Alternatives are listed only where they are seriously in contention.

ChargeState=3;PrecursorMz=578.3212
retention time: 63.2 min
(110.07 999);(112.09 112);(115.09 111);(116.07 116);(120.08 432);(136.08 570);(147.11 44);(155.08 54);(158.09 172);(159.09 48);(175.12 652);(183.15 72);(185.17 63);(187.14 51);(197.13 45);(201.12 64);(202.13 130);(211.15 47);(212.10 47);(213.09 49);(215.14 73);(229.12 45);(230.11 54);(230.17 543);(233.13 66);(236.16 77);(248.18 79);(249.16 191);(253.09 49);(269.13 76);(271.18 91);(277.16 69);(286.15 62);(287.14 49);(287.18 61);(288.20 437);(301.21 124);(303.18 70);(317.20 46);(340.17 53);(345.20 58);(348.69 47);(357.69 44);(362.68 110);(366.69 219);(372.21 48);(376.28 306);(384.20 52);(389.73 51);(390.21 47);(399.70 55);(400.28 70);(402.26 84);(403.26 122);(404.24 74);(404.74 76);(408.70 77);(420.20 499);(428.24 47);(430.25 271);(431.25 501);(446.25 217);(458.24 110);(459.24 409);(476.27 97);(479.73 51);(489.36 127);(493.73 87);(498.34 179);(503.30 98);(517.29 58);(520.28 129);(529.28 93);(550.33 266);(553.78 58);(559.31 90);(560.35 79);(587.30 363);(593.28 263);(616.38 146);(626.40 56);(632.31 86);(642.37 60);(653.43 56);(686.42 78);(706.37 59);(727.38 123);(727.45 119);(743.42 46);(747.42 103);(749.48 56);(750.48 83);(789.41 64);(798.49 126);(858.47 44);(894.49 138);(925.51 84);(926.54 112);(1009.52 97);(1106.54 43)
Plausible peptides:
1) (tmt)-DTM(ox)LTQATQPLLR: 99%
PTMs: a TMT 6/10/11-plex tag on the N-terminus and oxidation on M3; Chemical formula: C71[13C]4H130N19[15N]O24S; Calculated mass: 1731.9392 Da; Mass error: +1.5 ppm; Protein: NADH dehydrogenase [ubiquinone] 1 alpha subcomplex assembly factor 4 (NdufAF4, Q9VH39); Taxon: Drosophila melanogaster; Precursor neutral mass: 1731.942 Da; Residues whose order the peaks leave open: P10-L11
Explained peaks: 175.12 [y1], 230.17 [whole tag], 288.20 [y2], 593.28 [b3], 446.25 [b2], 498.34 [y4], 158.09 [y1-NH3], 798.49 [y7], 727.45 [y6], 926.54 [y8], 112.09 [R-NH3 immonium], 529.28 [b3-CH4SO], 271.18 [y2-NH3], 789.41 [b5-H2O], 642.37 [b4-CH4SO], 706.37 [b4], 345.20 [b1], 626.40 [y5], 428.24 [b2-H2O], 317.20 [a1]

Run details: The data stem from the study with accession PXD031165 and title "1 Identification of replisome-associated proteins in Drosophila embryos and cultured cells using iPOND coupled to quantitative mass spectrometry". The sample under study is from Drosophila melanogaster. The sample: extract: iPOND streptavidin pull-down of EdU-labelled nascent chromatin; multiplexed conditions: EdU pulse and thymidine chase replicates. The digest was prepared with trypsin. Spectra were acquired by HCD fragmentation.